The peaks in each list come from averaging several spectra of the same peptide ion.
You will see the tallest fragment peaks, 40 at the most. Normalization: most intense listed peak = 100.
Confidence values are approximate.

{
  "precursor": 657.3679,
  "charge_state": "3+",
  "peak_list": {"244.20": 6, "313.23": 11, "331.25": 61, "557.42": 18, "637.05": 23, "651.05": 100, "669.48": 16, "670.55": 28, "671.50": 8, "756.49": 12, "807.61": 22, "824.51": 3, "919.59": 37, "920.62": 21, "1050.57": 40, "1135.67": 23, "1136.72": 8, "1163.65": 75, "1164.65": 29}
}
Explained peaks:
651.05	b11++
1163.65	b10+
331.25	y3+
1050.57	b9+
919.59	b8+
1164.65	b10+ isotope
670.55	y6+
1135.67	a10+
807.61	y7+
557.42	y5+
669.48	b6+
756.49	b7+
313.23	y3-H2O+
671.50	y6+ isotope
Top candidate: VALRNDSYMLHLILPSK
Confidence: almost certain
Modified residues: none
Chemical formula: C89H148N24O24S
Cleavages seen: 8 of 16
Order taken from the database: V1-D6, P15-K17

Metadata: Organism(s): Zea mays. The peptide ions were fragmented by HCD. Fragment masses are of low resolution, good to about 0.5 m/z.